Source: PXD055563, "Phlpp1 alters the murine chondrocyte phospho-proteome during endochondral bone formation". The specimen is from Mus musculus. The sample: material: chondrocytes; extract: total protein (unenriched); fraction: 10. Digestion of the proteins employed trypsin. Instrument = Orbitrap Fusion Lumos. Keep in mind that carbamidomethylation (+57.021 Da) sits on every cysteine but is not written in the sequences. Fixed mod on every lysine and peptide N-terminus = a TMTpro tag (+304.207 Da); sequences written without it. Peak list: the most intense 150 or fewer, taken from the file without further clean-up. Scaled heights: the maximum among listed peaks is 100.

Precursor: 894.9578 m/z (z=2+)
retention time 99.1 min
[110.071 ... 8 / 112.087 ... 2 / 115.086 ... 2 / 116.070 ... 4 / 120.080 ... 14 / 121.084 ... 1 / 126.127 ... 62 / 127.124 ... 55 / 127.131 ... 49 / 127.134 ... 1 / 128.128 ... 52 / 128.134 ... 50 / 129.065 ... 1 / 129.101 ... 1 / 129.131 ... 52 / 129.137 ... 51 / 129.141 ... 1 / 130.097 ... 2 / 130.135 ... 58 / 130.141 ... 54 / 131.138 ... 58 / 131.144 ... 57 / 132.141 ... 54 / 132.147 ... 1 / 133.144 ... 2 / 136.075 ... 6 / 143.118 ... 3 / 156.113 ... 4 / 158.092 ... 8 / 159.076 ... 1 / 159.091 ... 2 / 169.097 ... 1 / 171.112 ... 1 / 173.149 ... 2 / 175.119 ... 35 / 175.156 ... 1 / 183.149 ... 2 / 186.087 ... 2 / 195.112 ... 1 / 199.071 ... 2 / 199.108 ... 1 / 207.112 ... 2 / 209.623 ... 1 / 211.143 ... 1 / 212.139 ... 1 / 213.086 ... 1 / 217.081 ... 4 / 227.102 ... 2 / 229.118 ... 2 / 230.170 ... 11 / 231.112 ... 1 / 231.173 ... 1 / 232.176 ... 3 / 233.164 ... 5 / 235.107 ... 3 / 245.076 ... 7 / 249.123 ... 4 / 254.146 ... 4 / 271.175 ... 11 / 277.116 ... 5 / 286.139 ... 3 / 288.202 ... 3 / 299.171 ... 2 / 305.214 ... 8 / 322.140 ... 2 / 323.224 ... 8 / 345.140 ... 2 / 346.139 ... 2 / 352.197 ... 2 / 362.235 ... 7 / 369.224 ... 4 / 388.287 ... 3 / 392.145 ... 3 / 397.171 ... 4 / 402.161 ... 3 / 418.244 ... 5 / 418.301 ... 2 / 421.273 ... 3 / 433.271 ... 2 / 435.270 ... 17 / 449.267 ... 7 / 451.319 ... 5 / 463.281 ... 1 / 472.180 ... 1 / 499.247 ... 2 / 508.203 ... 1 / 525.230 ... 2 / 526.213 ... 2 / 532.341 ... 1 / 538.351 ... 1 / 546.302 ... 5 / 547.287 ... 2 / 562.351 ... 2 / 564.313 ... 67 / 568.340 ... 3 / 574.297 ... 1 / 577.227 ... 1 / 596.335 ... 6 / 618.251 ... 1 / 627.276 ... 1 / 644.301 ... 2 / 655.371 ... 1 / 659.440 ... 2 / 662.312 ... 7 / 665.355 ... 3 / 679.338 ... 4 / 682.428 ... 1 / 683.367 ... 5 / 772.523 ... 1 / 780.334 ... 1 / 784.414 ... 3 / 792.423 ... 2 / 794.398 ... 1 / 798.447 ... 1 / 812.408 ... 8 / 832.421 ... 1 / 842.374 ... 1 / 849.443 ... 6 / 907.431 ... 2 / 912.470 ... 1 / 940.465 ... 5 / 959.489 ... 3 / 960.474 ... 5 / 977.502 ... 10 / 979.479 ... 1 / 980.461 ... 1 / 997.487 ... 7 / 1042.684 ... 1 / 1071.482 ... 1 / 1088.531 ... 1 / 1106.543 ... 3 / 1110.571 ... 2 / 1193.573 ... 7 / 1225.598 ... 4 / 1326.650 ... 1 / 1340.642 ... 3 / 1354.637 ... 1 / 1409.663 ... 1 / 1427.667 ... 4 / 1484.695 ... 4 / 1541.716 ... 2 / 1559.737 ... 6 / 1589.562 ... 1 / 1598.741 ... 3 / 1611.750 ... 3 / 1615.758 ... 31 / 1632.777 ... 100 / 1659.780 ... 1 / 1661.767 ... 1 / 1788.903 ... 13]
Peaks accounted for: y1 (175.119) | y2 (288.202) | y3 (435.270) | y4 (564.313) | y5 (679.338) | y6 (792.423) | y7 (849.443) | y8 (977.502) | y9 (1106.543) | y10 (1193.573) | y11 (1340.642) | y12 (1427.667) | b1 (362.235) | b2 (449.267) | b3 (596.335) | b4 (683.367) | b5 (812.408) | b6 (940.465) | b7 (997.487) | b8 (1110.571) | b9 (1225.598) | b10 (1354.637) | y1-NH3 (158.092) | y2-NH3 (271.175) | y3-NH3 (418.244) | y4-H2O (546.302) | y4-NH3 (547.287) | y5-NH3 (662.312) | y7-NH3 (832.421) | y8-H2O (959.489) | y8-NH3 (960.474) | y9-H2O (1088.531) | y12-H2O (1409.663) | b4-H2O (665.355) | b5-H2O (794.398) | b7-H2O (979.479) | b7-NH3 (980.461) | a2 (421.273) | a3 (568.340) | a4 (655.371) | a5 (784.414) | a6 (912.470) | a10 (1326.650) | p (1788.903) | GI-CO internal (143.118) | GI internal (171.112) | QG internal (186.087) | SE-H2O internal (199.071) | SF-CO internal (207.112) | SE internal (217.081) | IN[+0.9840] internal (229.118) | SF internal (235.107) | N[+0.9840]E internal (245.076) | EF-CO internal (249.123) | EF internal (277.116) | GIN[+0.9840] internal (286.139) | QGI internal (299.171) | SFS internal (322.140) | SEQ internal (345.140) | N[+0.9840]EF internal (392.145) | SEQG internal (402.161) | immonium R-NH3 (112.087) | immonium F (120.080) | intact tag (305.214) | reporter (126.127) | reporter (127.124) | reporter (127.131) | reporter (127.134) | reporter (128.128) | reporter (128.134) | reporter (129.131) | reporter (129.137) | reporter (129.141) | reporter (130.135) | reporter (130.141) | reporter (131.138) | reporter (131.144) | reporter (132.141) | reporter (132.147) | reporter (133.144) | immonium F M+1 (121.084)
Best candidate: GSFSEQGIN[+0.9840]EFLR
Match probability: 0.99
Mods: deamidation on N9
Precursor mass error: -0.2 ppm
Intensity explained: 78%
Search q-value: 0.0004
Protein match: Protein disulfide-isomerase A6 (Pdia6, Q922R8)
Location: 374-386
Measured neutral mass: 1787.901 Da